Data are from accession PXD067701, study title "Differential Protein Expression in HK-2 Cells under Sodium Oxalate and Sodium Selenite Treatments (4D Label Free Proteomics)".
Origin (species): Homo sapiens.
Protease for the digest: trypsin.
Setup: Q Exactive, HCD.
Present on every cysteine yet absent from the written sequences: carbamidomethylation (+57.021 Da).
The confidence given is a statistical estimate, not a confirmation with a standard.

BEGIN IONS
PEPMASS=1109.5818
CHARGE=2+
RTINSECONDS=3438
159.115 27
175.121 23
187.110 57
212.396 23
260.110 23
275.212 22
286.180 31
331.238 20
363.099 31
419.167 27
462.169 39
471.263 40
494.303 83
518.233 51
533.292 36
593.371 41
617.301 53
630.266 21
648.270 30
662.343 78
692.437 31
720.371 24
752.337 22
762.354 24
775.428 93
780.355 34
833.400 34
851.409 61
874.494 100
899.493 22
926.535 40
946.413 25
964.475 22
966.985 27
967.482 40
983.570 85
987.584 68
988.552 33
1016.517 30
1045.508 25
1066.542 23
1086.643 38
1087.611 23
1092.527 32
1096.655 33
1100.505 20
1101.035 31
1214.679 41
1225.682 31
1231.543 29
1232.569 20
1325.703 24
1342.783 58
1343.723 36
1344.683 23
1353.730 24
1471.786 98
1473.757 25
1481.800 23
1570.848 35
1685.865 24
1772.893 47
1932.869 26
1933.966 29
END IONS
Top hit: SVVCSDVEQQVIVIEEEKK [99%]
Calculated monoisotopic mass: 2217.1199 Da; Precursor mass error: +13.2 ppm; Explained intensity: 48%; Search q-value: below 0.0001; Protein match: Probable ATP-dependent RNA helicase DDX46 (DDX46, Q7L014); Organism: Homo sapiens; Precursor neutral mass: 2217.149 Da; Order taken from the database: S1-V2, S5-D6
Explained peaks:
159.115  a2
187.110  b2
260.110  internal-VC
275.212  y2
286.180  b3
363.099  internal-CSD
462.169  internal-VCSD
533.292  y4
630.266  b6-18
648.270  b6
662.343  y5
775.428  y6
874.494  y7
966.985  y16(2+)
967.482  y16(2+) isotope
987.584  y8
1016.517  y17(2+)
1086.643  y9
1101.035  prec-17(2+)
1214.679  y10
1231.543  b11
1342.783  y11
1471.786  y12
1570.848  y13
1685.865  b15
1772.893  y15